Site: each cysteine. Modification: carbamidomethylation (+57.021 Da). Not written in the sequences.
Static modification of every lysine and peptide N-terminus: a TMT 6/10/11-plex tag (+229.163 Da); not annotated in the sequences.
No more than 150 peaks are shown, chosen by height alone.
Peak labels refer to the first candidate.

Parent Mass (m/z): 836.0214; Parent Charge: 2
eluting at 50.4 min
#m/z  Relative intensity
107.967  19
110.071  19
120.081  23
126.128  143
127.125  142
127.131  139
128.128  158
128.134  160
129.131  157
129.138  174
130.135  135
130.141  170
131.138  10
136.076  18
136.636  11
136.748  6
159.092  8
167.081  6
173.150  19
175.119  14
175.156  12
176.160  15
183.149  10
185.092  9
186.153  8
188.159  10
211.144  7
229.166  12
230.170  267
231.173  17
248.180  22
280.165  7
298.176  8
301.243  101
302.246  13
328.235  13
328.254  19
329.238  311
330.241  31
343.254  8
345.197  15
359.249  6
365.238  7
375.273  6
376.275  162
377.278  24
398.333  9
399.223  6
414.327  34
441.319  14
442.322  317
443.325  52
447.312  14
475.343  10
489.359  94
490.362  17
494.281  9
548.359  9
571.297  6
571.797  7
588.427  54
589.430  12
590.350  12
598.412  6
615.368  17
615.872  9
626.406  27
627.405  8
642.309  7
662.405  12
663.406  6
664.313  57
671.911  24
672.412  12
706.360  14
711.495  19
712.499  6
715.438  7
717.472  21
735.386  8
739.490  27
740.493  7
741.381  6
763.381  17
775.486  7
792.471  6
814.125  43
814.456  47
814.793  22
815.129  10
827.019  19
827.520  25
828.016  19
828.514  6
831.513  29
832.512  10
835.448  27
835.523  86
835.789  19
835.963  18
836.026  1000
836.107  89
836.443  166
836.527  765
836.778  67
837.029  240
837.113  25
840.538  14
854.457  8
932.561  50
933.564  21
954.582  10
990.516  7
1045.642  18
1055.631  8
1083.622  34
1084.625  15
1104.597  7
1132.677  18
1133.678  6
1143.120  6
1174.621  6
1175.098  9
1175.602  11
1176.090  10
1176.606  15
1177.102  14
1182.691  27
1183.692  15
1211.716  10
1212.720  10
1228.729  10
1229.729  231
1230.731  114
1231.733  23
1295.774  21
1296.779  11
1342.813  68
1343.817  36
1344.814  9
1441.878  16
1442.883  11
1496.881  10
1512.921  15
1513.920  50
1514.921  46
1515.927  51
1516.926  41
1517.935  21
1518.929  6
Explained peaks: 376.275 [y1 +K], 489.359 [y2 +L], 588.427 [y3 +V], 717.472 [y4 +E], 831.513 [y5 +N], 932.561 [y6 +T], 1045.642 [y7 +I], 1132.677 [y8 +S], 1229.729 [y9 +P], 615.368 [y9^2], 1342.813 [y10 +L], 671.911 [y10^2], 329.238 [b1 +V], 442.322 [b2 +L], 626.406 [b4 +PS], 739.490 [b5 +I], 840.538 [b6 +T], 954.582 [b7 +N], 1083.622 [b8 +E], 1182.691 [b9 +V], 1295.774 [b10 +L], 359.249 [y1-NH3], 1211.716 [y9-H2O], 301.243 [a1], 414.327 [a2], 598.412 [a4], 711.495 [a5], 1055.631 [a8], 827.019 [precursor-H2O^2], 836.026 [precursor^2], 167.081 [internal-PS-H2O], 183.149 [internal-LP-CO], 185.092 [internal-PS], 211.144 [internal-LP], 280.165 [internal-LPS-H2O], 298.176 [internal-LPS], 399.223 [internal-PSIT], 642.309 [internal-PSITNE], 230.170 [cleaved tag], 126.128 [tag reporter], 127.125 [tag reporter], 127.131 [tag reporter], 128.128 [tag reporter], 128.134 [tag reporter], 129.131 [tag reporter], 129.138 [tag reporter], 130.135 [tag reporter], 130.141 [tag reporter], 131.138 [tag reporter], 231.173 [cleaved tag 13C], 302.246 [a1 13C], 330.241 [b1 13C], 377.278 [y1 13C], 443.325 [b2 13C], 490.362 [y2 13C], 589.430 [y3 13C], 615.872 [y9^2 13C], 627.405 [b4 13C], 672.412 [y10^2 13C], 712.499 [a5 13C], 740.493 [b5 13C], 827.520 [precursor-H2O^2 13C], 828.016 [precursor-H2O^2 13C2], 828.514 [precursor-H2O^2 13C3], 832.512 [y5 13C], 836.527 [precursor^2 13C], 837.029 [precursor^2 13C2], 933.564 [y6 13C], 1084.625 [b8 13C], 1133.678 [y8 13C], 1183.692 [b9 13C], 1212.720 [y9-H2O 13C], 1230.731 [y9 13C], 1231.733 [y9 13C2], 1296.779 [b10 13C], 1343.817 [y10 13C], 1344.814 [y10 13C2]
Best candidate: VLPSITNEVLK
Est. probability: 0.99
PTMs: only the fixed ones
Calculated mass: 1670.0384 Da
Share of listed intensity explained: 80%
Backbone bonds with an ion: 10 of 10
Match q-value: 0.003
Precursor neutral mass: 1670.028 Da

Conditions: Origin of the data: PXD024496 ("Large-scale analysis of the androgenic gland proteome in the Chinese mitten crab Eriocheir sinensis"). Organism: Eriocheir sinensis. The peptides come from proteins digested with trypsin. Fragmentation by HCD; spectra measured on Q Exactive HF.